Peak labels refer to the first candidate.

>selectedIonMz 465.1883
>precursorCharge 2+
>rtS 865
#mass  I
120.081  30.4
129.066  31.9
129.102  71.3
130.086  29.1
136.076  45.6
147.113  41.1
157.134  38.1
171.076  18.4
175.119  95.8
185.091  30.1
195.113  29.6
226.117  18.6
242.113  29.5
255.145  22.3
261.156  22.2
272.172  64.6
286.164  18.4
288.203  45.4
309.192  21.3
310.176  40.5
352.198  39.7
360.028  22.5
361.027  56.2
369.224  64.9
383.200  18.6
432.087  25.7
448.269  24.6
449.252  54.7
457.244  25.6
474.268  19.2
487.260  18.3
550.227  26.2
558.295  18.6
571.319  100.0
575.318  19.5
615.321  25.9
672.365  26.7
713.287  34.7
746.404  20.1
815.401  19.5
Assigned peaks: {"175.119": "y1 +R", "550.227": "y4 +EMD", "713.287": "y5 +Y", "136.076": "Imm-Y"}
Suggested sequence: TDYEMDR (0.90)
Mods: none
Formula: C37H56N10O16S
Calculated mass: 928.3596 Da
Mass error: +2.6 ppm
Bond coverage: 3 of 6
Source protein: Iron-sulfur cluster co-chaperone protein HscB (HSCB, Q8IWL3)
Protein positions: 153-159
Organism: Homo sapiens
Neutral mass: 928.362 Da
Residues whose order the peaks leave open: T1-D2, E4-D6

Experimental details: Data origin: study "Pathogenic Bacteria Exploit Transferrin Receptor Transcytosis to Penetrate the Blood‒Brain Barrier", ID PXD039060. The sample was sourced from Homo sapiens. Experimental condition: strain: HBMEC (human brain microvascular endothelial cells). Enzyme used for proteolysis: trypsin. The peptide ions were fragmented by HCD; the mass spectrometer was Q Exactive HF.